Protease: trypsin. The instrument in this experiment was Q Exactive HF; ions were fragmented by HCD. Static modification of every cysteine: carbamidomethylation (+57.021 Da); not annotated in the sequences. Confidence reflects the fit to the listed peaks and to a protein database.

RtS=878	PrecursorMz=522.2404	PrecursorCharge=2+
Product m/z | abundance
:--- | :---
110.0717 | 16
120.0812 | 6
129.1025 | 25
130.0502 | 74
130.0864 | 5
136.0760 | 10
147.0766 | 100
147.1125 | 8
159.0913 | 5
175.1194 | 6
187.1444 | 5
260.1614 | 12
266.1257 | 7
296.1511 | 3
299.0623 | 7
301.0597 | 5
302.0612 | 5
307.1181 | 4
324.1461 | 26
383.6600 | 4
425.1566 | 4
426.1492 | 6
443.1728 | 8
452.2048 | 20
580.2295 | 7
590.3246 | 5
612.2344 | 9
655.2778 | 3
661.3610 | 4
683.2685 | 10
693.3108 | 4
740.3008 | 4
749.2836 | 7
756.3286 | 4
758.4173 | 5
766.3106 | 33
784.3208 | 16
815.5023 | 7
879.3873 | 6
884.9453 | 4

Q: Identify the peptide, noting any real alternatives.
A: WHQCATIQ 99%

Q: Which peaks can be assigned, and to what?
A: y1 147.0766 | y2 260.1614 | b2 324.1461 | b3 452.2048 | b4 612.2344 | b5 683.2685 | b6 784.3208 | y1-17 130.0502 | b6-18 766.3106 | b6-18^2+ 383.6600 | b7-18 879.3873 | a2 296.1511 | a5 655.2778 | a6 756.3286 | int(HQ) 266.1257 | imm. H 110.0717 | imm. W 159.0913